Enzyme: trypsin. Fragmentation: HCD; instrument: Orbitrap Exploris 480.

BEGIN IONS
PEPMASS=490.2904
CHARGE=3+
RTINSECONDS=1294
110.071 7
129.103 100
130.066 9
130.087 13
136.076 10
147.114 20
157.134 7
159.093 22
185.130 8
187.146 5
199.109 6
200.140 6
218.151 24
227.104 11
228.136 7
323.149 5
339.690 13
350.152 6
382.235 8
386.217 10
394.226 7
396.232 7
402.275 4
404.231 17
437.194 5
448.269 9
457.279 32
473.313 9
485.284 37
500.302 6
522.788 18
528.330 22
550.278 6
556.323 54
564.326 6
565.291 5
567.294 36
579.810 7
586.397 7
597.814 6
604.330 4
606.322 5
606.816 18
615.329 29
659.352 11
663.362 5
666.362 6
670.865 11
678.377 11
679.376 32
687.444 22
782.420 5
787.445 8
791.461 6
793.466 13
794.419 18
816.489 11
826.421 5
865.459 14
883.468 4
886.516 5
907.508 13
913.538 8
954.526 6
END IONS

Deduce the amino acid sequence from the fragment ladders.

A precursor at m/z 490.2904 with charge 3+ means a neutral mass of 1467.849 Da.

From the C-terminus, the y series, with water plus one proton (19.018) as its origin:
y1 147.114: +128.096 = K
y2 218.151: +71.037 = A
y4 402.275: +184.124 = a gap (could be A + L/I, in either order)
y5 473.313: +71.038 = A
y6 586.397: +113.084 = L/I
y7 687.444: +101.047 = T
y8 816.489: +129.045 = E
y9 913.538: +97.049 = P
Taking the last y ion from MH+ leaves 555.32 = an unassigned stretch

For the b series, read from the N-terminus and start from a proton (1.007):
b? 386.217: +385.210 = an unassigned stretch
b? 485.284: +99.067 = V
b? 556.323: +71.039 = A
b? 782.420: +226.097 = a gap (could be E + P, in either order)
b? 883.468: +101.048 = T

Partial sequence: <gap 385.210>VAPETLA<gap 184.124>AK. L stands for leucine or isoleucine, which have the same mass.

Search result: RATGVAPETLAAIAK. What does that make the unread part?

Gap 385.210 -> RATG (385.207)
Gap 184.124 -> AI (184.121)
Total: 1467.841 Da calculated, 1467.849 Da from the precursor.

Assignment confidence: secure
Annotation: y1 147.11 | y2 218.15 | y4 402.28 | y5 473.31 | y6 586.40 | y7 687.44 | y8 816.49 | y9 913.54 | y9++ 457.28 | b4 386.22 | b5 485.28 | b6 556.32 | b8 782.42 | b9 883.47 | y1-H2O 129.10 | y1-NH3 130.09 | y2-H2O 200.14 | y9-H2O++ 448.27 | b9-H2O 865.46 | a6 528.33 | internal GVA 228.14
Apparently also in the isolation window: LKANHNLLYWAK/3 at m/z 490.95, with y3 404.23 | b5 564.33 | y4 567.29 | b6 678.38 | b7 791.46 | y6 793.47 | y7 907.51